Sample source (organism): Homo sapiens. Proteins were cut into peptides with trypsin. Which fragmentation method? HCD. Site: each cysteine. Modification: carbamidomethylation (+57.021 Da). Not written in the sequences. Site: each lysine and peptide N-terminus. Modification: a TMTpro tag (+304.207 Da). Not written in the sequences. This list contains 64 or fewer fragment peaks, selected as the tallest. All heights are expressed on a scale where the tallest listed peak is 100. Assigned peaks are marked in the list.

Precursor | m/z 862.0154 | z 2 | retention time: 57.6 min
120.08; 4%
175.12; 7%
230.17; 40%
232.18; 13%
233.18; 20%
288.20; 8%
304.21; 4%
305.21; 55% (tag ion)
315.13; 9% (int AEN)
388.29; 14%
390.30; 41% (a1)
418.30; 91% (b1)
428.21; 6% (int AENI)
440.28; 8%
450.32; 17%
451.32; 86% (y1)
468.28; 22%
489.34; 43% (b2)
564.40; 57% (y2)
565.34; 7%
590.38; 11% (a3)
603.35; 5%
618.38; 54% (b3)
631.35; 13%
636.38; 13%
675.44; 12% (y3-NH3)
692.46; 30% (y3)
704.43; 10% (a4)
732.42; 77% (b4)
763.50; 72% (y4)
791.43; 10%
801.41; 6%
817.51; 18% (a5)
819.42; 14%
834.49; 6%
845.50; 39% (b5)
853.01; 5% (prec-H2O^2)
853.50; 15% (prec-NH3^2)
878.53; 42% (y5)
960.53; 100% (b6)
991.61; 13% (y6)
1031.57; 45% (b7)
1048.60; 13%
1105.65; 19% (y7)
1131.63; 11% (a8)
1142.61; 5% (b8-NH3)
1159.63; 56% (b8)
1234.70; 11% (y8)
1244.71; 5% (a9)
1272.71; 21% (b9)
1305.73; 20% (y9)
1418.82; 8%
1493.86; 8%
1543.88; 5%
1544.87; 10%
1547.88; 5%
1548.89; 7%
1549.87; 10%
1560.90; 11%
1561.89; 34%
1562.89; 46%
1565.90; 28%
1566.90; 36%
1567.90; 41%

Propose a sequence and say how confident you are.
LAENIDAQLK
Reliability: near certain, 99%
Other contenders: nothing close

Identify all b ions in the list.
b1, b2, b3, b4, b5, b6, b7, b8 and b9.

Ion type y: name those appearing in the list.
y1, y2, y3, y4, y5, y6, y7, y8 and y9.

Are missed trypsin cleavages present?
Count: 0.